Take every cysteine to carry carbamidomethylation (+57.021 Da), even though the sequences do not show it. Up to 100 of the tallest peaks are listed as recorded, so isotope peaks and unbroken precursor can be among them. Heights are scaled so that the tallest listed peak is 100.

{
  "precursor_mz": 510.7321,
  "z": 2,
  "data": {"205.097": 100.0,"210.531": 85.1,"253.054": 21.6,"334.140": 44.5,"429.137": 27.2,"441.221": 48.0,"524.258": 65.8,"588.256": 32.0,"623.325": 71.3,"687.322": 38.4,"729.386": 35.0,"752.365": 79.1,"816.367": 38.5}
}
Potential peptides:
- GFEVM[Oxidation]HER (0.99)
Mods: oxidation on M5
Formula: C43H65N13O14S
Share of listed intensity explained: 75%
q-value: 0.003
Neutral mass: 1019.450 Da
Peak identities: 205.097 [b2], 334.140 [b3], 441.221 [y3], 524.258 [y4-CH4SO], 588.256 [y4], 623.325 [y5-CH4SO], 687.322 [y5], 752.365 [y6-CH4SO], 816.367 [y6]

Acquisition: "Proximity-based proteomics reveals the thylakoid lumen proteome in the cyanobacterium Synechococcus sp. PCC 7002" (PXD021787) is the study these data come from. The study's record names Synechococcus sp. and Picosynechococcus sp. PCC 7002. Experimental condition: strain: PCC 7002; material: cells; medium: A+ medium, 37 °C, continuous light; treatment: biotin-phenol 2.5 mM 30 min then H2O2 10 mM 1 min (APEX2 labelling); extract: streptavidin enrichment of biotinylated proteins, on-bead trypsin digest. Peptides were produced with trypsin as the protease. Spectrometer: Q Exactive HF-X. Peaks come from MaxQuant's processed lists, in which most multiply charged fragments are given as 1+.